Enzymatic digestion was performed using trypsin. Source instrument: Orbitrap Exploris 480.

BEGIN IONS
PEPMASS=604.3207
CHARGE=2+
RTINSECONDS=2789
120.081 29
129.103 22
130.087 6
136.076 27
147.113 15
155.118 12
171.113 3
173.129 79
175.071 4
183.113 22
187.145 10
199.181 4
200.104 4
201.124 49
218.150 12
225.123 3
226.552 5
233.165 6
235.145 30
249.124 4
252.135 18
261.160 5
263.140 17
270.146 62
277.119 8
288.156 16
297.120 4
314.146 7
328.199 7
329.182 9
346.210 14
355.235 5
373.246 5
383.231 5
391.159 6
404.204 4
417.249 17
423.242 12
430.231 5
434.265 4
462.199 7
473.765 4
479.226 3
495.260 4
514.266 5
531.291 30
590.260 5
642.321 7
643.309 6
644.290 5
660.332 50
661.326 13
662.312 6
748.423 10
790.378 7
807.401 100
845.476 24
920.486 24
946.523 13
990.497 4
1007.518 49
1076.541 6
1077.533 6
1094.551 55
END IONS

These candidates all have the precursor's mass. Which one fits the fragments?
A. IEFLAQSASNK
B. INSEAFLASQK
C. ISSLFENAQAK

C
Count of matched b and y ions: 3 for A, 3 for B and 14 for C.

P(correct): 99%
Fragment assignments: y1 (147.113), y2 (218.150), y3 (346.210), y4 (417.249), y5 (531.291), y6 (660.332), y7 (807.401), y7++ (404.204), y8 (920.486), y9 (1007.518), y10 (1094.551), b2 (201.124), b3 (288.156), b9 (990.497), y1-H2O (129.103), y1-NH3 (130.087), y3-H2O (328.199), y3-NH3 (329.182), y5-NH3 (514.266), y6-H2O (642.321), y6-NH3 (643.309), y7-NH3 (790.378), y9-H2O++ (495.260), y10-H2O (1076.541), y10-NH3 (1077.533), b2-H2O (183.113), b3-H2O (270.146), b4-H2O (383.231), a2 (173.129), internal SS (175.071), internal AQ (200.104), internal LF-CO (233.165), internal FE-CO (249.124), internal LF (261.160), internal FE (277.119), internal NAQ (314.146), internal FEN (391.159), internal FENA (462.199), F immonium (120.081)